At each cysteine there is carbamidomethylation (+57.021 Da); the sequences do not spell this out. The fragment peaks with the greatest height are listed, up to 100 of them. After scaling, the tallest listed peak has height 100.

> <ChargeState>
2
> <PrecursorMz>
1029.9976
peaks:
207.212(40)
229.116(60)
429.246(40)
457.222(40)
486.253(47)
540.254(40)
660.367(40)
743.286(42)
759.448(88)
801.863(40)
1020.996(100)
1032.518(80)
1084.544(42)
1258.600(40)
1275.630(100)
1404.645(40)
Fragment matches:
ion	m/z
y_6	660.367
y_7 +V	759.448
y_10 +TGD	1032.518
y_12 +EN	1275.630
y_13 +E	1404.645
y_15(2+) +TP	801.863
b_2 +VE	229.116
b_4 +VE	457.222
y_12-17	1258.600
b_5-18	540.254
precursor-18(2+)	1020.996
Candidates, best first:
* VEVETPEENTGDVIGDLSR (prob. 90%)
Calculated mass: 2057.9753 Da
Mass error: +2.6 ppm
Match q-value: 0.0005
Protein's organism: Escherichia coli
Neutral mass: 2057.981 Da
Residues whose order the peaks leave open: V1-E2, V3-E4, T5-P6, E8-N9, T10-D12, I14-R19

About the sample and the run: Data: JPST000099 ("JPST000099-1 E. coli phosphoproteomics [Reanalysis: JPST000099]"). Species: Escherichia coli. Sample conditions: extract: phosphopeptide enrichment. The peptides result from digestion with trypsin. Mass spectrometer used: TripleTOF 5600.